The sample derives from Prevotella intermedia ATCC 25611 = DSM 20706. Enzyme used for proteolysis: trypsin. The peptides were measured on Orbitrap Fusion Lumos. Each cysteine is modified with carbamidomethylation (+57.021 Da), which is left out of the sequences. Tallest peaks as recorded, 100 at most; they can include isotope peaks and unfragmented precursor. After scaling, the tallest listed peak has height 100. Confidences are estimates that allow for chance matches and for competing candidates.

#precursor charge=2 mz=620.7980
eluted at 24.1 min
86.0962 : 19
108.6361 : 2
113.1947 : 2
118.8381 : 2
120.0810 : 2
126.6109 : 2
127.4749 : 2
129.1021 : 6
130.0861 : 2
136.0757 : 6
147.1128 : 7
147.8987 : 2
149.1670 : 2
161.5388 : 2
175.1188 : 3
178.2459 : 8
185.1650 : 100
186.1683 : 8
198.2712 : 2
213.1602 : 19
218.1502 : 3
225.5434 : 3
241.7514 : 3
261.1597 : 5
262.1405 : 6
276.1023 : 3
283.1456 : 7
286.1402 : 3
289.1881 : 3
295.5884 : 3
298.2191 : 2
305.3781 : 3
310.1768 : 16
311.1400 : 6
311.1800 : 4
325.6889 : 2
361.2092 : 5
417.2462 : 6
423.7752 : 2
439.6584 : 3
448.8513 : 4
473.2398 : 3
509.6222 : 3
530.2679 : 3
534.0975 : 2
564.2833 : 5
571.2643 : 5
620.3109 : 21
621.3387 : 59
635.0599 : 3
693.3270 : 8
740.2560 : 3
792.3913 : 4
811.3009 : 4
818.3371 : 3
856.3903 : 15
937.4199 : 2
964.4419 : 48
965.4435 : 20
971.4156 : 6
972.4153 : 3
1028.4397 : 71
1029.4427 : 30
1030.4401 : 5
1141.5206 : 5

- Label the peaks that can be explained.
  147.11,y1+
218.15,y2+
289.19,y3+
417.25,y4+
564.28,y5+
693.33,y6+
856.39,y7+
971.42,y8+
1028.44,y9+
1141.52,y10+
571.26,y10++
213.16,b2+
129.10,y1-H2O+
130.09,y1-NH3+
792.39,y7-CH4SO+
964.44,y9-CH4SO+
185.17,a2+
276.10,int M(ox)Q
286.14,int IGD
86.10,imm L/I
136.08,imm Y
186.17,a2+ isotope
965.44,y9-CH4SO+ isotope
972.42,y8+ isotope
1029.44,y9+ isotope
1030.44,y9+ 2nd isotope

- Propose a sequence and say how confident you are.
  VIGDYEM(ox)QAAK, very strong, 99%

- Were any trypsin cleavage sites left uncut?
  None present.

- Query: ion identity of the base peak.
  m/z 185.1650 is assigned as a2+, that is, the first 2 residues (VI), charge 1+, minus CO.

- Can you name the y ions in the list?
  y1, y2, y3, y4, y5, y6, y7, y8, y9 and y10.

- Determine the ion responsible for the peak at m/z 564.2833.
  m/z 564.2833: y5+, the last 5 residues (MQAAK), charge 1+.